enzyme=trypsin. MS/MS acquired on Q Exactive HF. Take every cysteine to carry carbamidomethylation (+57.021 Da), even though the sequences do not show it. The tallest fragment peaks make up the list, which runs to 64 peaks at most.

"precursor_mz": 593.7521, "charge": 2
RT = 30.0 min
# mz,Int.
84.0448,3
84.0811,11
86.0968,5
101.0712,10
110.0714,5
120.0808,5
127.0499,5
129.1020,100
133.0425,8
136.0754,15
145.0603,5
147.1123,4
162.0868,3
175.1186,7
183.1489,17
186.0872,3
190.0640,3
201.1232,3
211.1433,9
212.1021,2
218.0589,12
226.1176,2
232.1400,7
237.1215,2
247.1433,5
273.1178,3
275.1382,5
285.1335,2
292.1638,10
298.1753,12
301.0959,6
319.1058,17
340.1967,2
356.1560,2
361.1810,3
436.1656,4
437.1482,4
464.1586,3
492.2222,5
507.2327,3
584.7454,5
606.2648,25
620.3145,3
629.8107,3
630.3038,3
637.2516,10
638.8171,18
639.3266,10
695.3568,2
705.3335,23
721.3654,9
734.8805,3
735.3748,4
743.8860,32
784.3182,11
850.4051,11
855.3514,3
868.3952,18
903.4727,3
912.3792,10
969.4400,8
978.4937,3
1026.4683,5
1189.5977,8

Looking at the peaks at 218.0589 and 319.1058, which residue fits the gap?
Subtraction gives 101.0469, which matches the residue mass of threonine (T) (101.0477).

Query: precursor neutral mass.
That works out to 1185.490 Da: (m/z − 1.00728) × 2.

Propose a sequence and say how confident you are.
#1 CGTYVNMEGR, very high, 99%

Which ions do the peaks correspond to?
606.2648 → y(5)+
705.3335 → y(6)+
868.3952 → y(7)+
319.1058 → b(3)+
136.0754 → Imm-Y
218.0589 → b(2)+
969.4400 → y(8)+
133.0425 → a(1)+
175.1186 → y(1)+
232.1400 → y(2)+
301.0959 → b(3)-H2O+
1026.4683 → y(9)+
492.2222 → y(4)+
584.7454 → parent-H2O++
361.1810 → y(3)+
190.0640 → a(2)+
84.0448 → Imm-E-H2O
464.1586 → b(4)-H2O+
Probably co-isolated: YKPISPNKETLNSMR [z=3] - b(2)+ 292.1638, y(4)+ 507.2327, y(5)+ 620.3145, y(6)+ 721.3654, y(7)+ 850.4051, y(10)+ 1189.5977